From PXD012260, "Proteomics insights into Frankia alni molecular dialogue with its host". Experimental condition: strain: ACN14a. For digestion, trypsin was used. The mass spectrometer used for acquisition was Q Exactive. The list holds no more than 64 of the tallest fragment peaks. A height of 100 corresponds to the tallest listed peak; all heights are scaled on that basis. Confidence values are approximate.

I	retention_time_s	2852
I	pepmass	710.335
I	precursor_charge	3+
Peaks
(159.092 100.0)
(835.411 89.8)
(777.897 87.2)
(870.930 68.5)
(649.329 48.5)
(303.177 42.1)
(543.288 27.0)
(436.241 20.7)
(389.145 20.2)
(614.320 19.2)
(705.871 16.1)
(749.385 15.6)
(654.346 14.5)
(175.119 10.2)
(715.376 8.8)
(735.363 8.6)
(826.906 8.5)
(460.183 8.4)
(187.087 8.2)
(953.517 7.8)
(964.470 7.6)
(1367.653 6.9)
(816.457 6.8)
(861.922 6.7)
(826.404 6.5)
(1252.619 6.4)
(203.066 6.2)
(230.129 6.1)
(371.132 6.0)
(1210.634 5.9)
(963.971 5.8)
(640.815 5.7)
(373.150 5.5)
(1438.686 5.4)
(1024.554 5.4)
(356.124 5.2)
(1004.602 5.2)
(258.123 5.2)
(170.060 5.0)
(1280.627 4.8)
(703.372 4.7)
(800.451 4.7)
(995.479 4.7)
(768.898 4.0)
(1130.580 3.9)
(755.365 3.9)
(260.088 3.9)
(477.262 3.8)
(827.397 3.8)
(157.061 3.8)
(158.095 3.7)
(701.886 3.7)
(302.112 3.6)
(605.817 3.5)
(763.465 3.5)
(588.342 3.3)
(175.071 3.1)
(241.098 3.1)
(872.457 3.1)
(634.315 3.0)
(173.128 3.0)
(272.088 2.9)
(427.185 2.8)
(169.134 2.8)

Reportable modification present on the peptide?
No, there is none to report.

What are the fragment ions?
y(1)-NH3 at 158.095; imm W at 159.092; a(2) at 175.071; y(1) at 175.119; b(2) at 203.066; WA-CO internal at 230.129; WA internal at 258.123; DGS internal at 260.088; DW internal at 302.112; y(3) at 303.177; b(3)-H2O at 371.132; DWA internal at 373.150; b(3) at 389.145; PDVD internal at 427.185; y(8)++ at 436.241; b(4) at 460.183; y(10)++ at 543.288; y(12)-NH3++ at 640.815; y(12)++ at 649.329; y(13)++ at 705.871; y(7) at 715.376; y(14)++ at 749.385; y(15)-H2O++ at 768.898; y(15)++ at 777.897; y(16)-H2O++ at 826.404; y(16)-NH3++ at 826.906; y(16)++ at 835.411; y(17)-H2O++ at 861.922; y(17)++ at 870.930; y(18)++ at 963.971; y(18)++ iso1 at 964.470; y(12)-NH3 at 1280.627

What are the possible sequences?
SDWADGSLPDVDRPLSDAGR - 99%
Apparently also in the isolation window: LPWAHLDIAGTAR [z=2] - y(7) at 703.372; y(8) at 816.457; y(9) at 953.517; y(10) at 1024.554; y(11) at 1210.634